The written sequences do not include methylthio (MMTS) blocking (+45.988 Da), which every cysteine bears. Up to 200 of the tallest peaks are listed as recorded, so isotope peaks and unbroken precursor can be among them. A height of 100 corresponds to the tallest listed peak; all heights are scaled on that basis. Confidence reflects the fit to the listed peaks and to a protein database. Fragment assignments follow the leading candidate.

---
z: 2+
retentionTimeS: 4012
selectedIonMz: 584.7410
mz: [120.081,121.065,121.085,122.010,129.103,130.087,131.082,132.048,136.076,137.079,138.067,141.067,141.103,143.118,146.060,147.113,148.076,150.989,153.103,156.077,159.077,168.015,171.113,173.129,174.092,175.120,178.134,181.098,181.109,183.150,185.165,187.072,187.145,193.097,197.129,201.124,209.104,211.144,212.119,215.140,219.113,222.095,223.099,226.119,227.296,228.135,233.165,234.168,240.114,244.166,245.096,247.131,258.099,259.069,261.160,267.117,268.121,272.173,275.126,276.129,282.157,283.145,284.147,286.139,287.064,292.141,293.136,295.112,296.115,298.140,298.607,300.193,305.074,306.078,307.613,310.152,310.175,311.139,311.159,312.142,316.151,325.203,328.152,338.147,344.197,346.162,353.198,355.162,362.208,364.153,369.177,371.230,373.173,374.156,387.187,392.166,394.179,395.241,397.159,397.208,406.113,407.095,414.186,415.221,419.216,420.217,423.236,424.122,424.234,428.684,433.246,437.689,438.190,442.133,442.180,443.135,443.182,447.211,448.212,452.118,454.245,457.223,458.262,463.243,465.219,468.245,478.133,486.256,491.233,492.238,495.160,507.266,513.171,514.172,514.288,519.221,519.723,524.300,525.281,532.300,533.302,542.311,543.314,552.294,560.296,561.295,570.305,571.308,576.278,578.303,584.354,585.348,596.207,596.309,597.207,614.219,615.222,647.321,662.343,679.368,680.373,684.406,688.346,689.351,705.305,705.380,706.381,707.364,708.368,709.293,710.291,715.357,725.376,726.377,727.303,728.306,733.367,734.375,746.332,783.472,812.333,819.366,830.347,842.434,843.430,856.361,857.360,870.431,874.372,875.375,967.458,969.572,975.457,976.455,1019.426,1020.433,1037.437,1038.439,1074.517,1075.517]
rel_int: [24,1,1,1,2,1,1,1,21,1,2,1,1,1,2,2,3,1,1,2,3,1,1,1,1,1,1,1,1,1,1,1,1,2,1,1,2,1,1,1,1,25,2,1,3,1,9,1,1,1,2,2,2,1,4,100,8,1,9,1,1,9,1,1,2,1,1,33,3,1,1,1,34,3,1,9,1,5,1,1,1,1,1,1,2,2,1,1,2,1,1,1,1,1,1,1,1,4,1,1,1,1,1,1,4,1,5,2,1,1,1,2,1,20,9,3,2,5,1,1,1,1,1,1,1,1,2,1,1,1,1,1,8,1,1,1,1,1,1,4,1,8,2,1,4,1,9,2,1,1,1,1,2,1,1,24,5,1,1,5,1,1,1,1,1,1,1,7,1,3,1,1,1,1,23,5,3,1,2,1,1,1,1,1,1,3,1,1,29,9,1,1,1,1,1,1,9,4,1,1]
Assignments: 168.015 (y1), 305.074 (y2), 442.133 (y3), 513.171 (y4), 614.219 (y5), 307.613 (y5 2+), 727.303 (y6), 364.153 (y6 2+), 874.372 (y7), 437.689 (y7 2+), 1037.437 (y8), 519.221 (y8 2+), 295.112 (b2), 442.180 (b3), 287.064 (y2-H2O), 424.122 (y3-H2O), 495.160 (y4-H2O), 596.207 (y5-H2O), 298.607 (y5-H2O 2+), 709.293 (y6-H2O), 856.361 (y7-H2O), 428.684 (y7-H2O 2+), 1019.426 (y8-H2O), 267.117 (a2), 414.186 (a3), 181.109 (internal AH-CO), 187.145 (internal LT-CO), 197.129 (internal LT-H2O), 209.104 (internal AH), 215.140 (internal LT), 233.165 (internal FL-CO), 247.131 (internal HH-CO), 261.160 (internal FL), 275.126 (internal HH), 283.145 (internal YF-CO), 292.141 (internal TAH-H2O), 310.152 (internal TAH), 311.139 (internal YF), 344.197 (internal FLT-H2O), 346.162 (internal AHH), 362.208 (internal FLT), 423.236 (internal LTAH), 433.246 (internal FLTA), 447.211 (internal TAHH), 120.081 (immonium F), 136.076 (immonium Y), 121.085 (immonium F 13C), 137.079 (immonium Y 13C), 234.168 (internal FL-CO 13C), 268.121 (a2 13C), 276.129 (internal HH 13C), 284.147 (internal YF-CO 13C), 296.115 (b2 13C), 306.078 (y2 13C), 312.142 (internal YF 13C), 438.190 (y7 2+ 13C), 443.135 (y3 13C), 443.182 (b3 13C), 448.212 (internal TAHH 13C), 514.172 (y4 13C), 519.723 (y8 2+ 13C), 597.207 (y5-H2O 13C), 615.222 (y5 13C), 710.291 (y6-H2O 13C), 728.306 (y6 13C), 857.360 (y7-H2O 13C), 875.375 (y7 13C), 1020.433 (y8-H2O 13C), 1038.439 (y8 13C)
Top candidate: MYFLTAHHC - high, 99%
Mods: only the fixed ones
Chemical formula: C52H73N13O12S3
Theoretical neutral mass: 1167.4664 Da
From protein: Protease 1 (P15636)
Residues: 255-263
Neutral mass: 1167.467 Da
Peptide ends: one end was not made by the enzyme
Order not shown by the fragments: none

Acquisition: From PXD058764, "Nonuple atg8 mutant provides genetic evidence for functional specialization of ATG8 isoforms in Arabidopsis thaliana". Sample: Arabidopsis thaliana. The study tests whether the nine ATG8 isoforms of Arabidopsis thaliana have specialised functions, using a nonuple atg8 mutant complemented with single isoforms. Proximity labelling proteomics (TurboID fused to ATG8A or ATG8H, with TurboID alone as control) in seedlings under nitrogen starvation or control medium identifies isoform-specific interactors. Sample conditions: strain: Col-0; material: seedlings, 7-day-old; extract: streptavidin pull-down of biotinylated proteins, on-bead trypsin digest. Digested with trypsin. The peptide ions were fragmented by HCD; the mass spectrometer was Orbitrap Exploris 480.